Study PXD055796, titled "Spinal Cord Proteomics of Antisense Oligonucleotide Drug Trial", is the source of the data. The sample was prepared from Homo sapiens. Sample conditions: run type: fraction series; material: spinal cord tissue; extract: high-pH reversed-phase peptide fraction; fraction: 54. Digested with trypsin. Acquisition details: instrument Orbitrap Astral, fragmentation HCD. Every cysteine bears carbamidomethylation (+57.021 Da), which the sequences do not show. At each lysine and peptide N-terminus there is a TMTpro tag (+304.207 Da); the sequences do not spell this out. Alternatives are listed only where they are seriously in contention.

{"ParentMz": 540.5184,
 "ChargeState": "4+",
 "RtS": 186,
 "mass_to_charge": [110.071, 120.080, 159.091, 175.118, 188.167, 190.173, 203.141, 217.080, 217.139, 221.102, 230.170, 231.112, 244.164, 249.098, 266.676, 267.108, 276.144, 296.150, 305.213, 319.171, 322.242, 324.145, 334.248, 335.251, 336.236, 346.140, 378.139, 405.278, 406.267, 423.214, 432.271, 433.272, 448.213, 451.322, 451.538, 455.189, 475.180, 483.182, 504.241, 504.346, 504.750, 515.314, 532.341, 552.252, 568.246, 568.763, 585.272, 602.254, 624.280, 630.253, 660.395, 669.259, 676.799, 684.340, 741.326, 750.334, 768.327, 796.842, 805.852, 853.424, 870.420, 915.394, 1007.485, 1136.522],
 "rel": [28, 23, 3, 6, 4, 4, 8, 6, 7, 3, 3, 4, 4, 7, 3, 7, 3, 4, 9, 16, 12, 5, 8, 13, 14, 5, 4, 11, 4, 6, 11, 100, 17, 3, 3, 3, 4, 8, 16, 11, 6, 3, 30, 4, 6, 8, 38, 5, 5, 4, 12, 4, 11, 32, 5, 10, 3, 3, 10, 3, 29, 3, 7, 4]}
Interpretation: QVQFSEEHWVHESGR (high, 99%)
Modifications: only the fixed ones
Elemental formula: C89[13C]7H140N26[15N]2O29
Calculated mass: 2158.0517 Da
Precursor mass error: -3.3 ppm
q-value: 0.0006
From protein: Basement membrane-specific heparan sulfate proteoglycan core protein (HSPG2, P98160)
Precursor neutral mass: 2158.044 Da
Labelled peaks: 110.071 -> imm(H) | 120.080 -> imm(F) | 159.091 -> imm(W) | 175.118 -> y1 | 217.080 -> internal SE | 249.098 -> internal EH-H2O | 267.108 -> internal EH | 296.150 -> internal HW-CO | 305.213 -> cleaved tag | 319.171 -> y3 | 324.145 -> internal HW | 405.278 -> a1 | 423.214 -> internal HWV | 433.272 -> b1 | 448.213 -> y4 | 451.538 -> y11^3 | 483.182 -> internal SEEH | 504.241 -> y8^2 | 504.346 -> a2 | 515.314 -> b2-NH3 | 532.341 -> b2 | 552.252 -> internal EHWV | 568.246 -> y5-NH3 | 568.763 -> y9^2 | 585.272 -> y5 | 624.280 -> y10-H2O^2 | 660.395 -> b3 | 676.799 -> y11^2 | 684.340 -> y6 | 741.326 -> y12-H2O^2 | 750.334 -> y12^2 | 805.852 -> y13-NH3^2 | 870.420 -> y7 | 1007.485 -> y8 | 1136.522 -> y9